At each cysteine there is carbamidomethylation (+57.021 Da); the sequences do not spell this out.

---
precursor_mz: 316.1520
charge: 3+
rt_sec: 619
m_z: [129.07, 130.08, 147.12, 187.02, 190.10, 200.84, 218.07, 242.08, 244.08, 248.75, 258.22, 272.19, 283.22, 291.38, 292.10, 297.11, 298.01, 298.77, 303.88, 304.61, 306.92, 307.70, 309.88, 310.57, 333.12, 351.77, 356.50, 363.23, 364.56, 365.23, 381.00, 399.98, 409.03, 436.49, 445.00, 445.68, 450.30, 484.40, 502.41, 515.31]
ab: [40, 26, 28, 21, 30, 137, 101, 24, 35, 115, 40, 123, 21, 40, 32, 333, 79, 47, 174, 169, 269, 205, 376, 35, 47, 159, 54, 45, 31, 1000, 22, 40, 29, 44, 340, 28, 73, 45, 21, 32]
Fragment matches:
y2 +PR 272.19
y3 2+ +K 200.84
y4 +D 515.31
y6 2+ +DV 365.23
y7 2+ +C 445.00
y7 3+ 297.11
b2 +GC 218.07
b3 +D 333.12
a2 190.10
Best hit: GCDVDKPR (0.99)
Modifications: only the fixed ones
Chemical formula: C37H63N13O14S
Precursor mass error: +0.4 ppm
Intensity explained: 47%
Precursor neutral mass: 945.434 Da
Order not fixed by the main ion series: P7-R8

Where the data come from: This one is from Bacillus subtilis subsp. subtilis str. 168. Recorded for this sample: strain: 168 trp+; material: cells; extract: trypsin digest; method: LTQ Orbitrap Elite, CID. Digestion was done with trypsin. The technique used to fragment the peptides was CID. Fragment m/z values are accurate only to about 0.5.